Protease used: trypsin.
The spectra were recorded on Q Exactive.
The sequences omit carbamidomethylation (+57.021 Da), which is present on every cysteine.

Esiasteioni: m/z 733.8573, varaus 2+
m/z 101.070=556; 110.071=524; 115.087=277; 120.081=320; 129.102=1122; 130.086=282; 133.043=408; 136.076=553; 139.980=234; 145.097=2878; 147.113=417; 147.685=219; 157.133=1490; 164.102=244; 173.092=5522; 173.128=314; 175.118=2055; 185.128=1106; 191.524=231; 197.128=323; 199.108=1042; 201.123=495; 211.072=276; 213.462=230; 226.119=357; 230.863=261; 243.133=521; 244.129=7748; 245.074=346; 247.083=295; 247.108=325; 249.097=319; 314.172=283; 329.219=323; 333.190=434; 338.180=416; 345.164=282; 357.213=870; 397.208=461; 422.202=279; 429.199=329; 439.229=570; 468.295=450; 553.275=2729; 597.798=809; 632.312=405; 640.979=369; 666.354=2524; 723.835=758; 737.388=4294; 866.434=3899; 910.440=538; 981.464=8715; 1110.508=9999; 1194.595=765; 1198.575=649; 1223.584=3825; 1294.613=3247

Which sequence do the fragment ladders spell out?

The precursor has m/z 733.8573 and charge 2+, which gives a neutral mass of 1465.700 Da.

y series, C-terminal end first, starting from the mass of water plus a proton (19.018):
y1 175.118: +156.100 = R
y2 338.180: +163.062 = Y
y3 439.229: +101.049 = T
y4 553.275: +114.046 = N
y5 666.354: +113.079 = L/I
y6 737.388: +71.034 = A
y7 866.434: +129.046 = E
y8 981.464: +115.030 = D
y9 1110.508: +129.044 = E
y10 1223.584: +113.076 = L/I
y11 1294.613: +71.029 = A
Interval from the last y ion to the full peptide (MH+): 172.09 = possibly A + T (order not shown)

From a start of one proton (1.007), the b ions read from the N-terminal end:
b2 173.092: +172.085 = possibly A + T (order not shown)
b3 244.129: +71.037 = A
b4 357.213: +113.084 = L/I

These singly charged ions give only part of the sequence: <172.085>ALEDEALNTYR. L = Leu or Ile.

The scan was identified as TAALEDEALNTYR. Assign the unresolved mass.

TA weighs 172.085, for the gap of 172.085.
The whole peptide comes to 1465.705 Da, against 1465.700 measured.

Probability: 99%
Labelled peaks: y1 (175.118), y2 (338.180), y3 (439.229), y4 (553.275), y5 (666.354), y6 (737.388), y7 (866.434), y8 (981.464), y9 (1110.508), y10 (1223.584), y11 (1294.613), b2 (173.092), b3 (244.129), b4 (357.213), y3-NH3 (422.202), b3-H2O (226.119), a2 (145.097), a4 (329.219), internal-AL-CO (157.133), internal-AL (185.128), internal-LE (243.133), internal-ALE (314.172), internal-ALED (429.199), immonium Y (136.076)